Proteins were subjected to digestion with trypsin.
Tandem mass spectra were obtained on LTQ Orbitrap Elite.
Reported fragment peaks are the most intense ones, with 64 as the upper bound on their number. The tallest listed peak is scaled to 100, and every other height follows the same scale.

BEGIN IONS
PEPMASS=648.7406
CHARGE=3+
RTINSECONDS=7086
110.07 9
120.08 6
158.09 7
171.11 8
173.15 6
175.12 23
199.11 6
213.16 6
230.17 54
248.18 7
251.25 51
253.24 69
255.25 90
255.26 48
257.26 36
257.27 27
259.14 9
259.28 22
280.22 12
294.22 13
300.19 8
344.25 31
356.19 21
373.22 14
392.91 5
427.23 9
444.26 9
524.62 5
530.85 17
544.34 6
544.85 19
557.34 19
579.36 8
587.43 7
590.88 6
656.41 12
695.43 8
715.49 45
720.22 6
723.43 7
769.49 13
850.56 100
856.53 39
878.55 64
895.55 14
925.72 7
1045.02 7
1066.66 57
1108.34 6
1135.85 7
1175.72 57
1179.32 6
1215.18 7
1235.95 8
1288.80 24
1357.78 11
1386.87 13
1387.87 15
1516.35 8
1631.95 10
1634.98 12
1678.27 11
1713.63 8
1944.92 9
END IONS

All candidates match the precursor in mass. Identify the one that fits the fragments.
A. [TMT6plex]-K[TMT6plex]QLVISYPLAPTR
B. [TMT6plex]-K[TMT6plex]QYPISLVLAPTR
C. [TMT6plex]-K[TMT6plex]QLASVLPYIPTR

Option B.

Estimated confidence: secure, 99%
Fragment assignments:
y1-17 158.09
internal-PT-28 171.11
y1 175.12
internal-PT 199.11
internal-LV 213.16
whole tag 230.17
y2-17 259.14
b1(2+) 294.22
internal-SLV 300.19
y3-17 356.19
y3 373.22
y4-17 427.23
y4 444.26
b5(2+) 544.85
y5 557.34
b6-18(2+) 579.36
b1 587.43
y6 656.41
b2 715.49
y7 769.49
a3 850.56
y8 856.53
b3 878.55
y10 1066.66
b6 1175.72
b7 1288.80
y12 1357.78
b8 1387.87